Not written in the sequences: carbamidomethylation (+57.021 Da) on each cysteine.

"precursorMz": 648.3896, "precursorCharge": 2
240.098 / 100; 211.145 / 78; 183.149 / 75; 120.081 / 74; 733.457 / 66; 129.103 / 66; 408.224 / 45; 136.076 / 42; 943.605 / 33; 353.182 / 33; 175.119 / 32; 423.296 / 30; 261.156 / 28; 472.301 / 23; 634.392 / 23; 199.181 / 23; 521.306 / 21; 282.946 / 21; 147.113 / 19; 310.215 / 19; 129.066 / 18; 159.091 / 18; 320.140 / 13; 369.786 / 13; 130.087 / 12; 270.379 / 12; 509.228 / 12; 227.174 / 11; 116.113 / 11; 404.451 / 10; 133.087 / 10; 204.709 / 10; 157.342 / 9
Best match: [-17.0265]-QQLPLVLLFNK (prob. 99%)
PTMs: cyclisation to pyroglutamate on the N-terminus | Formula: C63H102N14O15 | Calculated mass: 1294.7649 Da | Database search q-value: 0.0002 | Source protein: GPN-loop GTPase (Tb11.02.1040, Q386F6) | Location: 167-177
Labelled peaks: imm. F (120.081) | y1-H2O (129.103) | y1-NH3 (130.087) | y1 (147.113) | int. LP-CO (183.149) | int. LL-CO (199.181) | int. LP (211.145) | int. LL (227.174) | b2 (240.098) | y2 (261.156) | int. PLV (310.215) | b3 (353.182) | y3 (408.224) | int. LPLV (423.296) | y8²⁺ (472.301) | y4 (521.306) | y5 (634.392) | y6 (733.457) | y8 (943.605)

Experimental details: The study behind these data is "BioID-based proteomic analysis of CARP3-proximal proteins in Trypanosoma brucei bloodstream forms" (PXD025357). organism=Trypanosoma brucei. BioID streptavidin enrichment; short SDS-PAGE single band, reduction, alkylation, in-gel trypsin digest; nanoLC C18 108 min gradient on Q Exactive, positive mode, top-12 data-dependent HCD. Protein cleavage by trypsin. Spectrometer: Q Exactive. Note that fragments of known charge are reported as if singly charged.